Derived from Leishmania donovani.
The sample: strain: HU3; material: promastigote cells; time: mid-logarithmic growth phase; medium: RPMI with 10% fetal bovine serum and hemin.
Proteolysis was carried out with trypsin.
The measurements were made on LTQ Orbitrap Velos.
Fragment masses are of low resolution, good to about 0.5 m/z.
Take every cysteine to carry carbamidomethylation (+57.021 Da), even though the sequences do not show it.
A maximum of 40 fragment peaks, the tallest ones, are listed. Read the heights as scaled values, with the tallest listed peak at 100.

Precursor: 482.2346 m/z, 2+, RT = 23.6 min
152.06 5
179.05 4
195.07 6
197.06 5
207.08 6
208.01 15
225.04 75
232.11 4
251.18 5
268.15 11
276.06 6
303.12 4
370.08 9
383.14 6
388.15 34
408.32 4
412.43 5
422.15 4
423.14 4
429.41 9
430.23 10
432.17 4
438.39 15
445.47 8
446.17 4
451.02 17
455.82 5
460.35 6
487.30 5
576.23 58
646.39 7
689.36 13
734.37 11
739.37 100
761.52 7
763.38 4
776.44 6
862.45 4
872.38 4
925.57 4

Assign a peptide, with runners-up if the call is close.
1. SHYICAGR (0.90)

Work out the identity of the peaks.
y2 = 232.11 | y3 = 303.12 | y5 = 576.23 | y6 = 739.37 | b2 = 225.04 | b3 = 388.15 | y4-NH3 = 446.17 | b2-H2O = 207.08 | b2-NH3 = 208.01 | b3-H2O = 370.08 | a2 = 197.06